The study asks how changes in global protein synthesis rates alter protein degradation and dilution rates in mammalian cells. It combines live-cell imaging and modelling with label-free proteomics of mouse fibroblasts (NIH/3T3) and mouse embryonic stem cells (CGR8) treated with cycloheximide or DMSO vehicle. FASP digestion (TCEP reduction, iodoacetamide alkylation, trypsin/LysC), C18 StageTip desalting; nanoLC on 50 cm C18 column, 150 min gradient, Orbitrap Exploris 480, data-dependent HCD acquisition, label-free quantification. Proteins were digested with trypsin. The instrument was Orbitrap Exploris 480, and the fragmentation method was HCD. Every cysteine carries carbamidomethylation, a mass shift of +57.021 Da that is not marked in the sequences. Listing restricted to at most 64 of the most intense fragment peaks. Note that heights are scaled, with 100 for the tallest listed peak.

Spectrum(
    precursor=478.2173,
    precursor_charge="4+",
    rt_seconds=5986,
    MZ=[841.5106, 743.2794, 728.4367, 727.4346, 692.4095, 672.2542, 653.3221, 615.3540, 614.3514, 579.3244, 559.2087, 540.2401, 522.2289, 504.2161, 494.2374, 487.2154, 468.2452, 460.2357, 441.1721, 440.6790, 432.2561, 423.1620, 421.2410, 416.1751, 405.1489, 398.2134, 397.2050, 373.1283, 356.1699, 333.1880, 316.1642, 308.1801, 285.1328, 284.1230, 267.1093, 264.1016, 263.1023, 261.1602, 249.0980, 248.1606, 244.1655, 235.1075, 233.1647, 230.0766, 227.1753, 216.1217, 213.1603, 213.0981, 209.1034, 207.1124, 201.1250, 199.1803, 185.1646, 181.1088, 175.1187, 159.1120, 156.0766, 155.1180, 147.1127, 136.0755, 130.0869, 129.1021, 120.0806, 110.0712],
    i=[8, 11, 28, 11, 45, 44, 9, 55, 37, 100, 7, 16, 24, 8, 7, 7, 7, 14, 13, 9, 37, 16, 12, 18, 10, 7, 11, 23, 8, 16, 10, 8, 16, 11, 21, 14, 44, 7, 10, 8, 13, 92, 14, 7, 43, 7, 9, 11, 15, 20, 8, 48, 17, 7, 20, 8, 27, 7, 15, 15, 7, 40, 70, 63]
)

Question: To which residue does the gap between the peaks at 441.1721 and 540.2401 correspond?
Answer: The interval measures 99.0680 and matches valine (V), residue mass 99.0684.

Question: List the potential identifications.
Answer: EHSSVLVMFHAP(+15.99)WCGH (prob. 98%)

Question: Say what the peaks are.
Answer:
y1: 156.0766
y2: 213.0981
y3: 373.1283
y4: 559.2087
y5: 672.2542
y7^2: 440.6790
b2: 267.1093
b4: 441.1721
b5: 540.2401
b6: 653.3221
b2-18: 249.0980
b4-18: 423.1620
b5-18: 522.2289
FHA internal: 356.1699
MFH internal: 416.1751
MFHA internal: 487.2154
H immonium: 110.0712
F immonium: 120.0806